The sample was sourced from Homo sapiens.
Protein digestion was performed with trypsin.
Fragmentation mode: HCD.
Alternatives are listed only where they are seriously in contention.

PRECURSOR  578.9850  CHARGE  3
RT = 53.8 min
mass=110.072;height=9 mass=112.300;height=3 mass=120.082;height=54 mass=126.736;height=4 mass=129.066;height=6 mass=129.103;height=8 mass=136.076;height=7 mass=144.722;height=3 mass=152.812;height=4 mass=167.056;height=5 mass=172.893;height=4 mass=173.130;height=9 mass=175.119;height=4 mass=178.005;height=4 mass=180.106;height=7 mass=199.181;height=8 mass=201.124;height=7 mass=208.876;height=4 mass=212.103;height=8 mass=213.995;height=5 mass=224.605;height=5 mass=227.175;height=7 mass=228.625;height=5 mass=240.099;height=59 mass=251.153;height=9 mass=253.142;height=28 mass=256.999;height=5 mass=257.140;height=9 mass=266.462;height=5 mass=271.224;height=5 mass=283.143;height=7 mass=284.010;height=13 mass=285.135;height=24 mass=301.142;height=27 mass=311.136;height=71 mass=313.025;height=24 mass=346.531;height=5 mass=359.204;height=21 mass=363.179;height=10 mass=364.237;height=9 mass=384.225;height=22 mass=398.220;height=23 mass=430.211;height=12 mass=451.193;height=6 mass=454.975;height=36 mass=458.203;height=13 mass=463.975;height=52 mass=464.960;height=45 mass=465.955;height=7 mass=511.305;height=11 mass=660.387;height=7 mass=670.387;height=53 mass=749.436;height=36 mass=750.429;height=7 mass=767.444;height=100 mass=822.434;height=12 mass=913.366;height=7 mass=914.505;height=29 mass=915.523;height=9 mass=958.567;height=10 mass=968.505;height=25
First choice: [-17.0265]-QQAFLLHFPPTLPSR - confident
Precursor error: +4.5 ppm; Share of listed intensity explained: 61%; Backbone bonds with an ion: 8 of 14; From protein: Chromosome transmission fidelity protein 18 homolog (CHTF18, Q8WVB6); Position in protein: 503-517; Order not shown by the fragments: Q1-Q2, L5-H7, P10-L12, P13-S14
What each peak is: 175.119 (y1 +R); 359.204 (y3 +PS); 180.106 (y3^2); 670.387 (y6 +PTL); 767.444 (y7 +P); 384.225 (y7^2); 914.505 (y8 +F); 240.099 (b2 +[-17.0265]-QQ); 311.136 (b3 +A); 458.203 (b4 +F); 968.505 (b8); 749.436 (y7-H2O); 212.103 (a2); 283.143 (a3); 430.211 (a4); 199.181 (internal LL-CO); 227.175 (internal LL); 251.153 (internal LH); 257.140 (internal HF-CO); 285.135 (internal HF); 364.237 (internal LLH); 398.220 (internal LHF); 511.305 (internal FLLH); 110.072 (imm H); 120.082 (imm F)